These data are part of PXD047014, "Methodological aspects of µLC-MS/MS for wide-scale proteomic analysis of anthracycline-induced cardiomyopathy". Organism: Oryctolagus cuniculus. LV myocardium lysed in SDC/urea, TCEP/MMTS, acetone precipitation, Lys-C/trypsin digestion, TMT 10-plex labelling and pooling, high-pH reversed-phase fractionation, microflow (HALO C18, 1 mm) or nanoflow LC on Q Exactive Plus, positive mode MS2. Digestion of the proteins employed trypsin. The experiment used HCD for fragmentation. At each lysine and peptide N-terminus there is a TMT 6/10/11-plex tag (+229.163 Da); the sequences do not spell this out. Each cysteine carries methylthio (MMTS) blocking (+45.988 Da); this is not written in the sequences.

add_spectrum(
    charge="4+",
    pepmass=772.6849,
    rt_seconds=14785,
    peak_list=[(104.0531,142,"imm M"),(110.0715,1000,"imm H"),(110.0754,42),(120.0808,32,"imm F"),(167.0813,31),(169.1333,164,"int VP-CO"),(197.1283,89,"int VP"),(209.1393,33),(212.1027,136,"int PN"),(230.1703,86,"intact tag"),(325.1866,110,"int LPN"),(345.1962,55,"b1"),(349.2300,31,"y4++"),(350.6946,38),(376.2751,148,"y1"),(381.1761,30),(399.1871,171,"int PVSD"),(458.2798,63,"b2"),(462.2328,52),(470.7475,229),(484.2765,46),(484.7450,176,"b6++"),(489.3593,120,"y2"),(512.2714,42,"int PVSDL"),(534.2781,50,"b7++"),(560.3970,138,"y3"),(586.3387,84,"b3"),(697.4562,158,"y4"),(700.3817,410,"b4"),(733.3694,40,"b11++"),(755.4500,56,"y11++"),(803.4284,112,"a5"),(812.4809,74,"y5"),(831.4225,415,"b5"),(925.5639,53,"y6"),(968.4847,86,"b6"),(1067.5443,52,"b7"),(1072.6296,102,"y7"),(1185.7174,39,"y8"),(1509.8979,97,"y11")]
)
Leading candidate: DIQNMHVPVSDLPNLLFLDHALK (prob. 99%)
Mods: only the fixed ones | Formula: C135[13C]8H229N33[15N]2O38S | Bond coverage: 17 of 22 | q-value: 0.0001 | Protein: Nebulette (NEBL, A0A5F9D632) | Position in protein: 273-295 | Taxon: Oryctolagus cuniculus | Observed mass: 3086.710 Da